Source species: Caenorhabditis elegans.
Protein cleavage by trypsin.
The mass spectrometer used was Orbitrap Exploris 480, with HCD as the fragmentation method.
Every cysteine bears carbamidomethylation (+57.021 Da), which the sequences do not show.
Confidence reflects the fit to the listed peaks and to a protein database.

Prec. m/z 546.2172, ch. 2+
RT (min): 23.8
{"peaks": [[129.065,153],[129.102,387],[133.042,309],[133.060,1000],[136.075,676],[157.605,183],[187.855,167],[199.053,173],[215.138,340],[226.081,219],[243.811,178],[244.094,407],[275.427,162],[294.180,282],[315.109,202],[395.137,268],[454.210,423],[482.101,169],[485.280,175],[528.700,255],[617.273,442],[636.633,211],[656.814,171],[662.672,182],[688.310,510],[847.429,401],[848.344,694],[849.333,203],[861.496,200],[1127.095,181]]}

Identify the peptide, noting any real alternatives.
1. DQCAYCFK (confidence 99%)

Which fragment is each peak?
129.102 is y(1)-H2O+ | 133.042 is Imm-C(cam) | 136.075 is Imm-Y | 226.081 is b(2)-H2O+ | 244.094 is b(2)+ | 294.180 is y(2)+ | 395.137 is internal CAY | 454.210 is y(3)+ | 617.273 is y(4)+ | 688.310 is y(5)+ | 848.344 is y(6)+

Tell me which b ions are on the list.
b2.

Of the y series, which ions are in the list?
y2, y3, y4, y5 and y6.

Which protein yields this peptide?
Ubiquitin carboxyl-terminal hydrolase (usp-5, A0A8D9I6U5), residues 28 to 35.

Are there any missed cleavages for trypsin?
Missed sites: 0.